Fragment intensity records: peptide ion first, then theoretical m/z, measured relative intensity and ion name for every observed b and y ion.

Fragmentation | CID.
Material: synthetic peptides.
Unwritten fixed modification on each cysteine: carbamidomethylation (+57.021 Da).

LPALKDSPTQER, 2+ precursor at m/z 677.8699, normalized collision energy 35
211.1441 3 b(2)
282.1812 26 b(3)
304.1616 2 y(2)
395.2653 13 b(4)
416.6934 2 y(7) 2+
432.2201 3 y(3)
480.7409 10 y(8) 2+
523.3602 21 b(5)
537.2829 29 y(9) 2+
572.8015 31 y(10) 2+
621.3279 94 y(11) 2+
630.3206 23 y(5)
638.3872 26 b(6)
717.3526 69 y(6)
725.4192 8 b(7)
832.3795 100 y(7)
960.4745 50 y(8)
1073.5586 27 y(9)
1144.5957 15 y(10)
1180.6208 6 b(11)

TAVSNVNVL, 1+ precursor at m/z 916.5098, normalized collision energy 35
473.2354 2 b(5)
558.3246 1 y(5)
572.3038 13 b(6)
645.3566 4 y(6)
686.3468 12 b(7)
744.4250 4 y(7)
785.4152 100 b(8)

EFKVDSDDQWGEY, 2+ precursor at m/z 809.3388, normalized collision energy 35
277.1183 2 b(2)
311.1237 3 y(2)
368.1452 11 y(3)
405.2133 5 b(3)
468.7009 4 b(8) 2+
504.2816 10 b(4)
554.2245 34 y(4)
619.3086 24 b(5)
625.7698 7 b(10) 2+
654.2806 9 b(11) 2+
671.2833 8 y(11) 2+
682.2831 11 y(5)
706.3406 6 b(6)
718.8019 100 b(12) 2+
744.8175 2 y(12) 2+
797.3101 5 y(6)
821.3676 8 b(7)
912.3370 6 y(7)
936.3945 14 b(8)
999.3690 23 y(8)
1064.4531 23 b(9)
1114.3960 17 y(9)
1213.4644 17 y(10)
1250.5323 33 b(10)
1307.5538 10 b(11)
1341.5593 9 y(11)
1436.5964 5 b(12)

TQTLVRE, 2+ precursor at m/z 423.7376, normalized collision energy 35
148.0604 3 y(1)
230.1135 51 b(2)
304.1616 10 y(2)
331.1612 10 b(3)
350.2110 16 b(6) 2+
373.2138 3 y(6) 2+
403.2299 16 y(3)
444.2453 3 b(4)
516.3140 18 y(4)
543.3137 5 b(5)
617.3617 100 y(5)
699.4148 8 b(6)

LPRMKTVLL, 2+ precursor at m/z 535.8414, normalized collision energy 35
245.1860 11 y(2)
313.6940 2 b(5) 2+
364.2178 1 b(6) 2+
367.2452 1 b(3)
413.7520 23 b(7) 2+
430.7729 1 y(7) 2+
470.2940 100 b(8) 2+
479.2993 30 y(8) 2+
498.2857 3 b(4)
573.3970 1 y(5)
626.3807 12 b(5)
704.4375 1 y(6)
727.4283 5 b(6)
826.4968 29 b(7)
939.5808 2 b(8)

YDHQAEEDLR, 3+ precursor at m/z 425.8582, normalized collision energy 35
175.1190 18 y(1)
202.1186 2 y(3) 2+
266.6399 4 y(4) 2+
272.6111 3 b(4) 2+
279.0975 6 b(2)
288.2030 41 y(2)
308.1297 9 b(5) 2+
331.1612 3 y(5) 2+
366.6798 3 y(6) 2+
372.6510 59 b(6) 2+
403.2299 55 y(3)
416.1565 61 b(3)
437.1723 9 b(7) 2+
494.6858 23 b(8) 2+
499.2385 19 y(8) 2+
532.2725 100 y(4)
544.2150 8 b(4)
551.2278 4 b(9) 2+
556.7520 40 y(9) 2+
615.2521 15 b(5)
661.3151 18 y(5)
732.3522 2 y(6)
744.2947 8 b(6)

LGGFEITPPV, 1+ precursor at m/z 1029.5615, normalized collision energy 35
312.1918 32 y(3)
413.2395 22 y(4)
504.2453 10 b(5)
526.3235 3 y(5)
617.3293 10 b(6)
655.3661 10 y(6)
718.3770 100 b(7)
815.4298 13 b(8)
912.4825 4 b(9)

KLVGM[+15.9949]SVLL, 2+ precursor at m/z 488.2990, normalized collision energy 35
199.6417 2 b(4) 2+
242.1863 7 b(2)
245.1860 64 y(2)
341.2547 17 b(3)
344.2544 1 y(3)
366.2097 9 b(7) 2+
398.2762 2 b(4)
422.7517 68 b(8) 2+
431.2864 18 y(4)
545.3116 21 b(5)
632.3436 2 b(6)
635.3433 18 y(6)
731.4120 100 b(7)
734.4117 10 y(7)
844.4961 75 b(8)

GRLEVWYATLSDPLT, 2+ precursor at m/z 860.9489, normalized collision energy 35
327.2139 1 b(3)
330.2024 38 y(3)
445.2293 12 y(4)
456.2565 8 b(4)
488.2560 2 b(8) 2+
532.2613 15 y(5)
555.3250 19 b(5)
595.3218 2 b(10) 2+
638.8379 2 b(11) 2+
645.3454 27 y(6)
696.3513 6 b(12) 2+
741.4042 37 b(6)
744.8777 17 b(13) 2+
746.3931 31 y(7)
801.4197 66 b(14) 2+
817.4302 27 y(8)
832.4381 2 y(14) 2+
904.4676 42 b(7)
975.5047 47 b(8)
980.4935 24 y(9)
1076.5524 55 b(9)
1166.5729 17 y(10)
1189.6365 83 b(10)
1265.6412 2 y(11)
1276.6685 32 b(11)
1391.6954 100 b(12)
1507.7679 1 y(13)

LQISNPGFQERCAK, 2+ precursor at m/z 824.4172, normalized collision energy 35
242.1499 6 b(2)
355.2340 7 b(3)
378.1806 2 y(3)
442.2660 1 b(4)
498.2400 2 y(8) 2+
534.2817 14 y(4)
546.7664 9 y(9) 2+
556.3090 6 b(5)
603.7878 4 y(10) 2+
635.8306 2 b(11) 2+
647.3038 17 y(11) 2+
653.3617 3 b(6)
663.3243 9 y(5)
703.8459 46 y(12) 2+
710.3832 2 b(7)
715.8459 1 b(12) 2+
751.3644 4 b(13) 2+
767.8752 9 y(13) 2+
791.3829 14 y(6)
857.4516 2 b(8)
938.4512 7 y(7)
985.5101 2 b(9)
995.4727 9 y(8)
1092.5255 100 y(9)
1114.5527 5 b(10)
1206.5684 15 y(10)
1270.6538 5 b(11)
1293.6005 21 y(11)
1406.6846 10 y(12)
1430.6846 2 b(12)
1501.7217 5 b(13)

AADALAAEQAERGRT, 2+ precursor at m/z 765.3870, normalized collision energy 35
258.1085 3 b(3)
329.1456 4 b(4)
333.1881 3 y(3)
409.2174 4 y(7) 2+
442.2296 4 b(5)
489.2892 5 y(4)
509.2572 2 y(9) 2+
513.2667 4 b(6)
544.7758 2 y(10) 2+
584.3038 3 b(7)
601.3178 5 y(11) 2+
627.8073 5 b(13) 2+
636.8364 100 y(12) 2+
694.3499 5 y(13) 2+
705.8578 15 b(14) 2+
713.3464 3 b(8)
817.4275 4 y(7)
841.4050 1 b(9)
912.4421 3 b(10)
1041.4847 2 b(11)
1088.5443 1 y(10)
1197.5858 4 b(12)
1254.6073 1 b(13)
1272.6655 2 y(12)